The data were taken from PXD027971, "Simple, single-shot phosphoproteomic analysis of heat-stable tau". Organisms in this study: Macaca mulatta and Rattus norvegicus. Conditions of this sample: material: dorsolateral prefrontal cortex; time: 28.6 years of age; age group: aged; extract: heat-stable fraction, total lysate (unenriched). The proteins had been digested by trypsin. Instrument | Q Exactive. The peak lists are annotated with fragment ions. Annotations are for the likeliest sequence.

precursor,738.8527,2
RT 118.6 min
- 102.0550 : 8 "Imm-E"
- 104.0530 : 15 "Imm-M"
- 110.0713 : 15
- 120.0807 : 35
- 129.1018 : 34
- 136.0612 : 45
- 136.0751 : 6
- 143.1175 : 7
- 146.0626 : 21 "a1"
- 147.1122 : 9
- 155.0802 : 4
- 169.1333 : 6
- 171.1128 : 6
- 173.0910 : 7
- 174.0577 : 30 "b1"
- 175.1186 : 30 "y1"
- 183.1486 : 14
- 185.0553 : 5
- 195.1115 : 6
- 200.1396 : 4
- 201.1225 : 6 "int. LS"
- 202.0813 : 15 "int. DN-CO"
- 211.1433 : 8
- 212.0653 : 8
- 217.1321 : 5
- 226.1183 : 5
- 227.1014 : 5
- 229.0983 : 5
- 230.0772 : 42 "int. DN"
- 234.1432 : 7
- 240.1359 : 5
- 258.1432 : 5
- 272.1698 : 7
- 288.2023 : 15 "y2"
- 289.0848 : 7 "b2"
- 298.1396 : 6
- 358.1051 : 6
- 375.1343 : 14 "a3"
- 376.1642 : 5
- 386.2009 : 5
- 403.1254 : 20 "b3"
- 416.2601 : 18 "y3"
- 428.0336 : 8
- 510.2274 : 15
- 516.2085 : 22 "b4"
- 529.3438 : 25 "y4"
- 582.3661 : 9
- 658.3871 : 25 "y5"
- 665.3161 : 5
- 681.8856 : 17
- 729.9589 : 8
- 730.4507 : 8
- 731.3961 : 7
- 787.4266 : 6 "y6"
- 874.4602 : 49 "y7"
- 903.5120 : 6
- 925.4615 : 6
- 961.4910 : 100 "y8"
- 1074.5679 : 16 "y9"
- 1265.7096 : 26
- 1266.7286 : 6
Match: [+42.0106]-MDNLSSEEIQLR
Assignment confidence: 0.99
PTMs: acetylation on the N-terminus | Elemental formula: C60H101N17O24S | Calculated mass: 1475.6926 Da | Matched intensity: 54% | Cleavages seen: 11 of 11 | Measured neutral mass: 1475.691 Da | Residues the ladder does not order: none